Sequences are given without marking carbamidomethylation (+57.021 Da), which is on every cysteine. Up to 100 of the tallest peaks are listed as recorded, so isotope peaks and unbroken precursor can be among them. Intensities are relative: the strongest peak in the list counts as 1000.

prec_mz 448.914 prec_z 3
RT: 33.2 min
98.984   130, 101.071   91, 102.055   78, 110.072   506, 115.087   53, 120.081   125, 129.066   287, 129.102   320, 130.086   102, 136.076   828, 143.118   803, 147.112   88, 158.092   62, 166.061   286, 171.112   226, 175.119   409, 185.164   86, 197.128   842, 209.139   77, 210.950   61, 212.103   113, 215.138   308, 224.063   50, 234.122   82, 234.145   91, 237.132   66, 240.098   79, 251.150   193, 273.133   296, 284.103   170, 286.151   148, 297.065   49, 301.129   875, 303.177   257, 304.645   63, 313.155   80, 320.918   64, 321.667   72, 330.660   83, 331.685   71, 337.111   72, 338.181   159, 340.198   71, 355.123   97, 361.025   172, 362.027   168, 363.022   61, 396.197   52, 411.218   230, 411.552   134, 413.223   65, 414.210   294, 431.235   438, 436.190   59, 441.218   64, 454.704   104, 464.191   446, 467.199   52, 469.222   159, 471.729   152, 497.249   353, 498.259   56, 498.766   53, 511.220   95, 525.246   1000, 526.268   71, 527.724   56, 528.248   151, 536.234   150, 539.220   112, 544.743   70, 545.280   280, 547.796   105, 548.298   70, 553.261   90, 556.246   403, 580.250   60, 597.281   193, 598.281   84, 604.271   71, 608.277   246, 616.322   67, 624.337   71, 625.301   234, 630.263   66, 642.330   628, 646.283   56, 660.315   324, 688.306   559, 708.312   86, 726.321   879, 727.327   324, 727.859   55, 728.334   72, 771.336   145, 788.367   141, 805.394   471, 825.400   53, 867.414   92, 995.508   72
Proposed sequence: IHVKDQVGSFSK
Match confidence: 90%
Other candidates: none
Mods: none
Monoisotopic mass: 1343.7197 Da
Matched intensity: 12%
Cleavages seen: 7 of 11
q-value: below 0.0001
Source protein: Homoserine dehydrogenase (BATR1942_13955, A0ABM5M0Z4)
Location: 353-364
Organism: Bacillus atrophaeus
Precursor neutral mass: 1343.720 Da
Order taken from the database: D5-Q6, V7-F10
Ion assignments: 147.11 y1, 234.15 y2, 624.34 y6, 867.41 y8, 995.51 y9, 498.26 y9^2, 547.80 y10^2, 616.32 y11^2, 411.22 y11^3, 251.15 b2, 129.10 y1-H2O, 130.09 y1-NH3, 101.07 immonium Q, 110.07 immonium H, 120.08 immonium F, 411.55 y11^3+i, 548.30 y10^2+i
Likely also present: EIYHYPNQQR, 3+, precursor 449.89. Ions: 175.12 y1, 303.18 y2, 431.24 y3, 545.28 y4, 642.33 y5, 805.39 y6

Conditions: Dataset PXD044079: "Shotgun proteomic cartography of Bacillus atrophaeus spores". Sample from Bacillus atrophaeus ATCC 9372. Sample details: strain: ATCC 9372; material: spores; extract: SDS-PAGE single band, trypsin digest. Digestion was done with trypsin. Spectra were acquired on Q Exactive HF.